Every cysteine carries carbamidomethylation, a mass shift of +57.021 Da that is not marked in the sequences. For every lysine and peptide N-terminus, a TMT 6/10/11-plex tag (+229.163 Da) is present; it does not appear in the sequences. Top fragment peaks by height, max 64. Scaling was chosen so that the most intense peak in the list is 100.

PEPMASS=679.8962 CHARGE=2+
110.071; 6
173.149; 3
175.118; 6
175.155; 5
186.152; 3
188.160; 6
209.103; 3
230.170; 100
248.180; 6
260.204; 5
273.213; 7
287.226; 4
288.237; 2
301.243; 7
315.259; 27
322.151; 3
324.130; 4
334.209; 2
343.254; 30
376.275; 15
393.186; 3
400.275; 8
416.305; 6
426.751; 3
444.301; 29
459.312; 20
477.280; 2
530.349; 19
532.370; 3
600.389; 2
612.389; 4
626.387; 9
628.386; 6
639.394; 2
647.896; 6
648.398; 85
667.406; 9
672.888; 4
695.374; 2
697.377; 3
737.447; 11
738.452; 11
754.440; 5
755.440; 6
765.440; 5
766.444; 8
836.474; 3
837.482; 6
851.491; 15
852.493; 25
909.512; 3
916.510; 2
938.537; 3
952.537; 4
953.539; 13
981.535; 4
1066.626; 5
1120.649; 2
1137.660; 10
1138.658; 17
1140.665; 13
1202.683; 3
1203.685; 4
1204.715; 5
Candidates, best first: {"ITPSHAM[+15.9949]K": "99%"}
Modified residues: oxidation on M7
Elemental formula: C54[13C]8H105N13[15N]2O16S
Theoretical neutral mass: 1357.7794 Da
Precursor mass error: -1.1 ppm
Backbone bonds with an ion: 6 of 7
Neutral mass: 1357.778 Da
Annotated peaks: 110.071 imm. H, 230.170 whole tag, 315.259 a1, 343.254 b1, 376.275 y1, 416.305 a2, 444.301 b2, 459.312 y2-CH4SO, 530.349 y3-CH4SO, 600.389 a4, 628.386 b4, 647.896 precursor-CH4SO++, 667.406 y4-CH4SO, 737.447 a5, 754.440 y5-CH4SO, 765.440 b5, 836.474 b6, 851.491 y6-CH4SO, 952.537 y7-CH4SO

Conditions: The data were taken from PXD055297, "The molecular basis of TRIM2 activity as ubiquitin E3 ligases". Organisms in this study: Homo sapiens and Mus musculus. Enzymatic digestion was performed using trypsin. The peptide ions were fragmented by HCD.